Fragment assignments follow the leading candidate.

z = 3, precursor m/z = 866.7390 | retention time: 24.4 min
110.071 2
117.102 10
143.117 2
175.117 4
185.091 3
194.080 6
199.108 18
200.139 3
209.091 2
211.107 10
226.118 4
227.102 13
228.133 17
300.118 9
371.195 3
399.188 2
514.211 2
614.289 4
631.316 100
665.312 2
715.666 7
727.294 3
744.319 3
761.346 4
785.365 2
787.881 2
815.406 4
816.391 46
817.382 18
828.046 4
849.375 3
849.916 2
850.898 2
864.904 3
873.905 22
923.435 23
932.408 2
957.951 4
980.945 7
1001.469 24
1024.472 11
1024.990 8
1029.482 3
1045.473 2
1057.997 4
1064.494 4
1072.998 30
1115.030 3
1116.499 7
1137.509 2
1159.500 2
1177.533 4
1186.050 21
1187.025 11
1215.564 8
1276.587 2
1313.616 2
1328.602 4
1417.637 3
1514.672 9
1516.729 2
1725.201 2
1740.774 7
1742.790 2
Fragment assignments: y1 +R at 175.117 | y6 at 631.316 | y8 +AD at 817.382 | y9 +D at 932.408 | y10 +L at 1045.473 | y13 +GSS at 1276.587 | y16++ +AAR at 787.881 | y17++ +G at 816.391 | y18++ +D at 873.905 | y19++ +V at 923.435 | y20++ +D at 980.945 | y22++ +PS at 1072.998 | y23++ +E at 1137.509 | y24++ +P at 1186.050 | b2 +VQ at 228.133 | b10 at 1024.472 | y6-NH3 at 614.289 | y18-H2O++ at 864.904 | y22-NH3++ at 1064.494 | y24-NH3++ at 1177.533 | b2-NH3 at 211.107 | a2 at 200.139 | int PS at 185.091 | int PE-CO at 199.108 | int PE-H2O at 209.091 | int QP at 226.118 | int PE at 227.102 | int PSD at 300.118 | int PSDV at 399.188 | int PSDVD at 514.211
Call: VQPEPSDVDGAARGSSLDADPQSSGR 0.99
Elemental formula: C104H168N34O44 | Calculated monoisotopic mass: 2597.1954 Da | Precursor mass error: -0.1 ppm | Cleavages seen: 14 of 25 | Observed mass: 2597.195 Da

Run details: Recorded for this sample: run type: standard. MS/MS fragmentation: HCD. The sample consists of synthetic peptides.